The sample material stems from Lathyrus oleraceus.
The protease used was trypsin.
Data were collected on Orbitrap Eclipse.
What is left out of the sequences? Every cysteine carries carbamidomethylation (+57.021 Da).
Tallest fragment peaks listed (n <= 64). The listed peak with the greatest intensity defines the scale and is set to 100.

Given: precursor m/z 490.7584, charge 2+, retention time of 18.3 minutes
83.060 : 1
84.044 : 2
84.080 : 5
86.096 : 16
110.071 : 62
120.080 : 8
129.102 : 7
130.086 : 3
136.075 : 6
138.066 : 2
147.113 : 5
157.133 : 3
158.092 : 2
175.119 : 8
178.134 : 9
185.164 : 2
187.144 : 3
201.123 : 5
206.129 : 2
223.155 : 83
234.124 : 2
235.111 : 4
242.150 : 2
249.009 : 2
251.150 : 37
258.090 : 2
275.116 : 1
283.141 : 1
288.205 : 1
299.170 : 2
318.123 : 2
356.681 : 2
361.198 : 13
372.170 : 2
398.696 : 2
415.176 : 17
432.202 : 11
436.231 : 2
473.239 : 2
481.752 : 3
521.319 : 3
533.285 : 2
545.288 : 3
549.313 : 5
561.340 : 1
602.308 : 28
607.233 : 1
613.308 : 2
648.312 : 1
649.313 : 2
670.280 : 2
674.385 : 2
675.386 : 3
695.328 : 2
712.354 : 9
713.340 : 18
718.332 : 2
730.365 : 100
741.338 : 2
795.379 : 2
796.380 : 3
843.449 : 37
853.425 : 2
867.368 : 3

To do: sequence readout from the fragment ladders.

The precursor is at m/z 490.7584, its charge is 2+, and its neutral mass is 979.502 Da.

The y ions, taken from the C-terminus, build up from water plus a proton (19.018):
y1 175.119: +156.101 = R
y3 432.202: +257.083 = a gap that fits C(+57.02) + P, or E + Q (order open)
y4 545.288: +113.086 = L/I
y5 602.308: +57.020 = G
y6 730.365: +128.057 = Q
y7 843.449: +113.084 = L/I
Remainder from the last y ion to MH+: 137.06 = H

b series, read from the N-terminus, beginning at a proton (1.007):
b2 251.150: +250.143 = a gap that fits H + L/I (order open)
b4 436.231: +185.081 = a gap that fits A + N, or G + Q (order open)
b5 549.313: +113.082 = L/I
How far from the last b ion to MH+ minus water? 413.19 = residues left unassigned

These singly charged ions give only part of the sequence: HLQGL(257.083 Da)R. L stands for leucine or isoleucine, which have the same mass.

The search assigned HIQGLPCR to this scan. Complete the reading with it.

The gap of 257.083 is PC[Carbamidomethyl], calculated 257.083.
Peptide mass: 979.502 Da (calculated).

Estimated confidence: 0.99
Interpreted peaks: y1 = 175.119; y3 = 432.202; y4 = 545.288; y5 = 602.308; y6 = 730.365; y7 = 843.449; b2 = 251.150; b4 = 436.231; b5 = 549.313; y1-NH3 = 158.092; y2-NH3 = 318.123; y3-NH3 = 415.176; y6-NH3 = 713.340; b3-H2O = 361.198; a2 = 223.155; a5 = 521.319; precursor-H2O 2+ = 481.752; internal IQ = 242.150; internal PC = 258.090; internal IQG = 299.170; immonium Q-NH3 = 84.044; immonium L/I = 86.096; immonium H = 110.071